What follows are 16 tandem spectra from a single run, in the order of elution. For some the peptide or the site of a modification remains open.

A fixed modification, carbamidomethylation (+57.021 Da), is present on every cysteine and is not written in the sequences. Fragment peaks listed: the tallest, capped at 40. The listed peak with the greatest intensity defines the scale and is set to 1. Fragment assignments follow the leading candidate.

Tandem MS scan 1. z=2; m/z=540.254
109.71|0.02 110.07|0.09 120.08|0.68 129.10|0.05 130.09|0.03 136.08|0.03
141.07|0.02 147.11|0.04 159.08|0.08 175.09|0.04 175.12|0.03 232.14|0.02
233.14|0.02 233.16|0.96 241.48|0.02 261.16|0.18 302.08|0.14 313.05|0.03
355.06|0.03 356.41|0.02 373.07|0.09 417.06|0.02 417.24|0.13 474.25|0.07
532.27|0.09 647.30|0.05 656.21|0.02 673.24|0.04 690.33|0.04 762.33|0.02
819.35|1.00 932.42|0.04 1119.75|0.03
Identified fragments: y1 +K at 147.11, y4 +GNV at 417.24, y5 +N[Deamidated] at 532.27, y6 +D at 647.30, y7 +D at 762.33, y8 +G at 819.35, y9 +I at 932.42, b2 +FI at 261.16, y1-H2O at 129.10, y1-NH3 at 130.09, a2 at 233.16, imm(F) at 120.08
Candidates, best first:
#1 FIGDDN[Deamidated]GNVK (prob. 99%)
Matched intensity: 78%; Backbone bonds with an ion: 7 of 9

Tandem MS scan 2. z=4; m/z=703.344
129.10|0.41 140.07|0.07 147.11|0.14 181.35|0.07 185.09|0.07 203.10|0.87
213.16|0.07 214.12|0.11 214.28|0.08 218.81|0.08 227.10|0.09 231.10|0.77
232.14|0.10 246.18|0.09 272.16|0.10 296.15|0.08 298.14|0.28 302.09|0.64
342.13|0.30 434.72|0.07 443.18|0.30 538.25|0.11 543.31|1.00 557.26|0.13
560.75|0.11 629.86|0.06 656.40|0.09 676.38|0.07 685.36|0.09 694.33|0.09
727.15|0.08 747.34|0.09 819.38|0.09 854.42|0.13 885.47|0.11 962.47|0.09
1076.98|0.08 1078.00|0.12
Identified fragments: y1 +K at 147.11, y2 +V at 246.18, y5 +PAE at 543.31, y5^2 at 272.16, y6 +I at 656.40, y8 +ND at 885.47, b2 +TE at 231.10, b20^2 at 1076.98, y1-H2O at 129.10, y8-NH3^2 at 434.72, b3-H2O at 342.13, b4-H2O at 443.18, a2 at 203.10, internal PE at 227.10, internal PAE at 298.14
Candidates, best first:
#1 TEETKAEGPDESKPPPETNDIPAEVK selected as M+2 (prob. 60%)

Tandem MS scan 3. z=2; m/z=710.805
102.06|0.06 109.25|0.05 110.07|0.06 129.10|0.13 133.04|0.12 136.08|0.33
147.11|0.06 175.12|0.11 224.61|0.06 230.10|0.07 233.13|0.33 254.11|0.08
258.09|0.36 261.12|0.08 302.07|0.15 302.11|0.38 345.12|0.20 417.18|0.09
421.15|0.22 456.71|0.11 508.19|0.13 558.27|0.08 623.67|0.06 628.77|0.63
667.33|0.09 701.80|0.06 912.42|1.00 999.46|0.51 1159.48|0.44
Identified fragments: y1 +R at 175.12, y4 +YYG at 558.27, y8 at 912.42, y8^2 at 456.71, y9 +S at 999.46, y10 +C at 1159.48, y11^2 +P at 628.77, b2 +YP at 261.12, b3 +C at 421.15, b4 +S at 508.19, a2 at 233.13, precursor-NH3^2 at 701.80, internal PC-CO at 230.10, internal PC at 258.09, internal PCS at 345.12, imm(E) at 102.06, imm(C(cam)) at 133.04, imm(Y) at 136.08
Candidates, best first:
#1 YPCSPGAEYYGR selected as M+1 (prob. 99%)
Matched intensity: 80%; Backbone bonds with an ion: 6 of 11

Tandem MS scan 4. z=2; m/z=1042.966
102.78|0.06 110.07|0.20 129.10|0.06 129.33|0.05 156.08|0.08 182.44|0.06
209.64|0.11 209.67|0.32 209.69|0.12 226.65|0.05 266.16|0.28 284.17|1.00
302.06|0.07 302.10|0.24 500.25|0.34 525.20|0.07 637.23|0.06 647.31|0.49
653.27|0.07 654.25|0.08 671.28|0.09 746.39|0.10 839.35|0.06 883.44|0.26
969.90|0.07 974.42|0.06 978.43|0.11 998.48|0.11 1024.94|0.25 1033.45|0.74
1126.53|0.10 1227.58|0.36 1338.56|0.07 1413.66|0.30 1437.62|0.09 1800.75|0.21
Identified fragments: y2 +HK at 284.17, y4 +TD at 500.25, y5 +F at 647.31, y6 +V at 746.39, y7 +H at 883.44, y8 +D at 998.48, y9 +Q at 1126.53, y10 +T at 1227.58, y11 +W at 1413.66, b6 at 671.28, b11 at 1338.56, b12 +V at 1437.62, b15 +FTD at 1800.75, y1-H2O at 129.10, y2-H2O at 266.16, b5-H2O at 525.20, b6-H2O at 653.27, b6-NH3 at 654.25, b7-H2O at 839.35, precursor-H2O^2 at 1033.45, imm(H) at 110.07
Candidates, best first:
#1 EGNQNQWTQDHVFTDHK selected as M+1 (prob. 99%)
Matched intensity: 74%; Backbone bonds with an ion: 9 of 16; Source protein: Protein transport protein SEC13 homolog B (SEC13B, O64740)

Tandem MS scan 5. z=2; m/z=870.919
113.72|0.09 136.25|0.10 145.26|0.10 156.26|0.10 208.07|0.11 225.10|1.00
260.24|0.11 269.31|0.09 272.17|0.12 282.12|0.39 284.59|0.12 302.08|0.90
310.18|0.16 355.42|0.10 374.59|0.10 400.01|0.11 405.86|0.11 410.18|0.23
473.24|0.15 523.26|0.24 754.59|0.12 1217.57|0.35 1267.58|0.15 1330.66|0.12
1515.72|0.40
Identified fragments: y2 +YK at 310.18, y3 +Y at 473.24, y10 at 1217.57, y11 +I at 1330.66, y13 +GQ at 1515.72, b2 +SH at 225.10, b3 +G at 282.12, b4 +Q at 410.18, b5 +I at 523.26, b12 at 1267.58
Candidates, best first:
#1 SHGQISSDVENIYYK selected as M+1 (prob. 90%)
Matched intensity: 57%; Backbone bonds with an ion: 6 of 14

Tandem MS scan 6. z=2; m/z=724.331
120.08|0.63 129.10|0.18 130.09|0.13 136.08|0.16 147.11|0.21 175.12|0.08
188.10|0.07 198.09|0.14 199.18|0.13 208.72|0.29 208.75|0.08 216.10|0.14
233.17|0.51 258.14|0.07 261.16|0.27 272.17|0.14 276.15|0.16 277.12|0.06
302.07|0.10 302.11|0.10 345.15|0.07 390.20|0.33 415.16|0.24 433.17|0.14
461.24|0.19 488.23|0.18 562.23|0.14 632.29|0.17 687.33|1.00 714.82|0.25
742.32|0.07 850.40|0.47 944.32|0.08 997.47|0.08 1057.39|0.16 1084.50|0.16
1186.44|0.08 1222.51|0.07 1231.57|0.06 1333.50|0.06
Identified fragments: y1 +K at 147.11, y2 +E at 276.15, y3 +N at 390.20, y4 +A at 461.24, y6 +PE at 687.33, y7 +Y at 850.40, y8 +F at 997.47, y9 +S at 1084.50, y10 +F at 1231.57, b2 +QS at 216.10, y1-H2O at 129.10, y1-NH3 at 130.09, y2-H2O at 258.14, b2-H2O at 198.09, b3-H2O at 345.15, b4-NH3 at 433.17, b6-H2O at 742.32, a2 at 188.10, precursor-H2O^2 at 714.82, imm(F) at 120.08, imm(Y) at 136.08
Candidates, best first:
#1 QSFSFYPEANEK selected as M+1 (prob. 99%)
Matched intensity: 62%; Backbone bonds with an ion: 9 of 11

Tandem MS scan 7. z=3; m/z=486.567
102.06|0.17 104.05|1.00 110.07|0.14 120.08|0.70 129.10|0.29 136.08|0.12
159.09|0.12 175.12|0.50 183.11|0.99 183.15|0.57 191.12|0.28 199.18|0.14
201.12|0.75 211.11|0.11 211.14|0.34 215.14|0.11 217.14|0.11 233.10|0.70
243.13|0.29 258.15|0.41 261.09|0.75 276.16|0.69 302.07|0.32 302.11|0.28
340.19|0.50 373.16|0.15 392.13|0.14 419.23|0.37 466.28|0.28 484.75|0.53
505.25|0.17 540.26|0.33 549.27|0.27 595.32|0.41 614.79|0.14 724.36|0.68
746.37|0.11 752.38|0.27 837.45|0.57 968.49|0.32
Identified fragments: y1 +R at 175.12, y3 +YK at 466.28, y4 +E at 595.32, y5 +E at 724.36, y6 +L at 837.45, y6^2 at 419.23, y7 +M at 968.49, y7^2 at 484.75, y8^2 +E at 549.27, y9^2 +M at 614.79, y8-H2O^2 at 540.26, b2-H2O at 211.11, a1 at 102.06, a2 at 201.12, internal LE-CO at 215.14, internal ME-CO at 233.10, internal LE at 243.13, internal ME at 261.09, internal MEM at 392.13, imm(M) at 104.05, imm(Y) at 136.08
Candidates, best first:
#1 EVMEMLEEYKR selected as M+1 (prob. 99%)
Matched intensity: 57%; Backbone bonds with an ion: 8 of 10

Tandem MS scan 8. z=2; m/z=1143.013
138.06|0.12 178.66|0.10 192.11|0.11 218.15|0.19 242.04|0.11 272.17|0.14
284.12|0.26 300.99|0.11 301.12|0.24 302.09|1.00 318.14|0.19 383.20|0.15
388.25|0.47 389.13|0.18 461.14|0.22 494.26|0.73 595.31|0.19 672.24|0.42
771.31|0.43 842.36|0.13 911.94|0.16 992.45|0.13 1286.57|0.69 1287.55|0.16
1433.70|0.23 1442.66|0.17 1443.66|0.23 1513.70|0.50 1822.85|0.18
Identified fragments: y4 at 494.26, y5 +T at 595.31, y11 at 1286.57, y13 +GV at 1442.66, y14 +A at 1513.70, b4 at 389.13, b7 +PDA at 672.24, b8 +V at 771.31, b9 +A at 842.36, internal ADP at 284.12, y13+i at 1443.66
Candidates, best first:
#1 SDADPDAVAGVSMEACITPYSK selected as M+1 (prob. 90%)
Matched intensity: 49%; Backbone bonds with an ion: 7 of 21; Source protein: Probable methyltransferase PMT8 (At1g04430, Q940J9)

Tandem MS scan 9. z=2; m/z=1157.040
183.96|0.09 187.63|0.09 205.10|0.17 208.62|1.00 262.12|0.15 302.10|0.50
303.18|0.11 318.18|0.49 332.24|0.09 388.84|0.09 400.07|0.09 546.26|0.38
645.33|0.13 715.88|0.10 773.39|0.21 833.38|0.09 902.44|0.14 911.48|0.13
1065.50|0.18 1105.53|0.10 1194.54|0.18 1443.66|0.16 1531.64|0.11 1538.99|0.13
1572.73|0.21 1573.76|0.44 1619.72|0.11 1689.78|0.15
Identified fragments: y3 +GAR at 303.18, y5 +NE at 546.26, y6 +V at 645.33, y8 +GA at 773.39, y9 +E at 902.44, y10 +Y at 1065.50, y13 +SYQ at 1443.66, b2 +GF at 205.10, b3 +L at 318.18
Candidates, best first:
#1 GFLFGTASSSYQYEGAVNEGAR selected as M+2 (prob. 90%)
Matched intensity: 34%; Backbone bonds with an ion: 9 of 21

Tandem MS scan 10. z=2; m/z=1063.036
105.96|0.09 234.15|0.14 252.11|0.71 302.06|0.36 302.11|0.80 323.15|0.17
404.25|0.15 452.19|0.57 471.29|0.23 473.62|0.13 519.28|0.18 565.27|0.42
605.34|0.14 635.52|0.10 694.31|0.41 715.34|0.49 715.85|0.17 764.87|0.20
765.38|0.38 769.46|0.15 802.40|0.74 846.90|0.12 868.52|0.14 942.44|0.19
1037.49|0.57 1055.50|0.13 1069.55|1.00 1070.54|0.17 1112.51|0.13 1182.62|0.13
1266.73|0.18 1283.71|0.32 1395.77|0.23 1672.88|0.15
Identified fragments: y2 +SK at 234.15, y4 +GI at 404.25, y5 +D at 519.28, y8 +PAD at 802.40, y11 +GPI at 1069.55, y12 +I at 1182.62, y16 at 1672.88, b2 +NH at 252.11, b3 +A at 323.15, b4 +E at 452.19, b5 +I at 565.27, b6 +E at 694.31, b8 +FT at 942.44, b9 +I at 1055.50, b9-H2O at 1037.49
Candidates, best first:
#1 NHAEIEFTIGPIPADDGISK selected as M+1 (prob. 99%)
Matched intensity: 55%; Backbone bonds with an ion: 11 of 19

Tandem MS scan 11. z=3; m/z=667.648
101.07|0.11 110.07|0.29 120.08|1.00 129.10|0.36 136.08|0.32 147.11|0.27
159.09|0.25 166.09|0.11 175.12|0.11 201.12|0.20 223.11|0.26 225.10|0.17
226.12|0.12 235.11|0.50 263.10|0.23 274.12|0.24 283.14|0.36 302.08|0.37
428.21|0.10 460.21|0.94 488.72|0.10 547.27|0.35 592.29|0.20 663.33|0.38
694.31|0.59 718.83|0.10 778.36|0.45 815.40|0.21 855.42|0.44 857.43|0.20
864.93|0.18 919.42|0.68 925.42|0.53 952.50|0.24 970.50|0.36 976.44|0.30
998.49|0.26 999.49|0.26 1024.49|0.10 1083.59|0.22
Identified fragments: y1 +K at 147.11, y6 at 592.29, y7 +A at 663.33, y8 +D at 778.36, y9 +F at 925.42, y10 +V at 1024.49, b2 +SH at 225.10, b5 +PWW at 694.31, b8 +PGQ at 976.44, b8^2 at 488.72, y1-H2O at 129.10, internal PGQ at 283.14, imm(Q) at 101.07, imm(H) at 110.07, imm(F) at 120.08, imm(W) at 159.09
Candidates, best first:
#1 SHPWWPGQVFDASAATDK selected as M+1 (prob. 90%)
Matched intensity: 44%; Backbone bonds with an ion: 8 of 17

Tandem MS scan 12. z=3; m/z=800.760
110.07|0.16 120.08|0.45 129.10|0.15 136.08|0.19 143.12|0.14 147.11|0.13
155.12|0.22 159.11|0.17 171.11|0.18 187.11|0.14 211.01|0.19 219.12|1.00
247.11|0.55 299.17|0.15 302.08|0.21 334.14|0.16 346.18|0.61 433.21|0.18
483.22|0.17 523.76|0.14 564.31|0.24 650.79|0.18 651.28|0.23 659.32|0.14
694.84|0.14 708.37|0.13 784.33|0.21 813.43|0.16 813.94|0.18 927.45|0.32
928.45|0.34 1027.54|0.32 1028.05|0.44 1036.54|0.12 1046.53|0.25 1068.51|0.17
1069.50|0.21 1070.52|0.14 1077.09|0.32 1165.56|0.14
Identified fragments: y1 +K at 147.11, y9 at 1036.54, y10 +E at 1165.56, y12^2 +HL at 708.37, y14^2 +PI at 813.43, y18^2 at 1027.54, y19^2 +V at 1077.09, b2 +M[Oxidation]V at 247.11, b3 +V at 346.18, b4 +S at 433.21, y1-H2O at 129.10, a2 at 219.12, internal NLA at 299.17, imm(H) at 110.07, y14^2+i at 813.94, y18^2+i at 1028.05
Candidates, best first:
#1 M[Oxidation]VVSLVEPIHLEPHNLALEDK selected as M+1 (prob. 90%)
Matched intensity: 49%; Backbone bonds with an ion: 8 of 20

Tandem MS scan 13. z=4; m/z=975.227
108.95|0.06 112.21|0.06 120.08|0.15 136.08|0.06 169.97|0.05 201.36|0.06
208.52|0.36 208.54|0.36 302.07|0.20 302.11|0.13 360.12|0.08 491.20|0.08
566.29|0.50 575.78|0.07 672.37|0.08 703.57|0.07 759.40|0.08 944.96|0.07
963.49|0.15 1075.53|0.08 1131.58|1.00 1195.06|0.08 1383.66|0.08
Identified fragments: y6 at 672.37, y7 +S at 759.40, y9 +GF at 963.49, y11 +PA at 1131.58, y11^2 at 566.29, b18^2 at 944.96, internal PDM[Oxidation] at 360.12, imm(F) at 120.08
Candidates, best first:
#1 HDEHQPFVSGNGGVVNTIFITGPDM[Oxidation]VPAGFSPETLGR selected as M+2 (prob. 50%)
#2 HDEHQPFVSGN[Deamidated]GGVVNTIFITGPDM[Oxidation]VPAGFSPETLGR selected as M+1 (prob. 5%)

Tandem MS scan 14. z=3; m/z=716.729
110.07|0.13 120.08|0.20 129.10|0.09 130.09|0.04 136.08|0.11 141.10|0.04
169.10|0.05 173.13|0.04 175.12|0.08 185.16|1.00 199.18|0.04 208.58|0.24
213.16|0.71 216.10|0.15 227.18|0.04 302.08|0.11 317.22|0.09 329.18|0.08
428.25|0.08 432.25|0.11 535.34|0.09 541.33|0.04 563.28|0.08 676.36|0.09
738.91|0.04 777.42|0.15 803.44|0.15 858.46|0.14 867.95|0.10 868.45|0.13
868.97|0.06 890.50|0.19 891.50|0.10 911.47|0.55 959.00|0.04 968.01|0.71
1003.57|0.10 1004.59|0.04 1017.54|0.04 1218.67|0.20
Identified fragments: y1 +R at 175.12, y9^2 at 535.34, y12^2 +EYD at 738.91, y13^2 +E at 803.44, y14^2 +E at 867.95, y15^2 +S at 911.47, y16^2 +I at 968.01, y17^2 +V at 1017.54, b2 +LV at 213.16, y16-H2O^2 at 959.00, a2 at 185.16, imm(Y) at 136.08, y14^2+i at 868.45
Candidates, best first:
#1 LVISEEEYDRITQALVIR selected as M+1 (prob. 90%)
Matched intensity: 58%; Backbone bonds with an ion: 8 of 17

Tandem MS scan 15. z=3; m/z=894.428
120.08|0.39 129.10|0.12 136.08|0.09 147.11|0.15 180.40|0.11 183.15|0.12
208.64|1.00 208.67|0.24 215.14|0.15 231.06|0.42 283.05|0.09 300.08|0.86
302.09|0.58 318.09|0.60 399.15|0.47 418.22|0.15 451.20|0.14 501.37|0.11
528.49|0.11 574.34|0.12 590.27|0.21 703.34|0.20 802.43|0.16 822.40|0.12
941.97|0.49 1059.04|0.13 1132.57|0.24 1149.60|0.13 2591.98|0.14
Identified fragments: y1 +K at 147.11, y4 +WLQ at 574.34, y15^2 at 941.97, y17^2 +SF at 1059.04, y18^2 +F at 1132.57, b2 +DD at 231.06, b3 +S at 318.09, y1-H2O at 129.10, b3-H2O at 300.08, b4-H2O at 399.15, internal NQHA at 451.20, imm(F) at 120.08
Candidates, best first:
#1 DDSVFSFPQNQHAVFNCLWLQK selected as M+1 (prob. 90%)
Matched intensity: 53%; Backbone bonds with an ion: 7 of 21

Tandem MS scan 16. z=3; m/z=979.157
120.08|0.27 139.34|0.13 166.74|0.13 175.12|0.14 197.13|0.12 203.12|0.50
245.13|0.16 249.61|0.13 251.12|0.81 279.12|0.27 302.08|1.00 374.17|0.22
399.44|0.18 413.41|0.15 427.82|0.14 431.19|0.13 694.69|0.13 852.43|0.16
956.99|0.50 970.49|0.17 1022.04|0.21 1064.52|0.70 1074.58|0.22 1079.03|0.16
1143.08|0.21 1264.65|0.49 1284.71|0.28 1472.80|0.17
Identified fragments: y1 +R at 175.12, y7 at 852.43, y9 +PD at 1064.52, y11 +SI at 1264.65, y17^2 at 956.99, b2 +FM at 279.12, a2 at 251.12, internal PF at 245.13, internal PFE at 374.17, internal GPFE at 431.19, imm(F) at 120.08
Candidates, best first:
#1 FMAGPFEIEPITVTHSIPDCSGLFLR selected as M+1 (prob. 60%)

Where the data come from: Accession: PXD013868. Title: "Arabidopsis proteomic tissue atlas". The sample was sourced from Arabidopsis thaliana. Conditions of this sample: strain: Columbia-0; genotype: wild type. Digestion of the proteins employed trypsin. Which instrument and fragmentation? Q Exactive HF and HCD.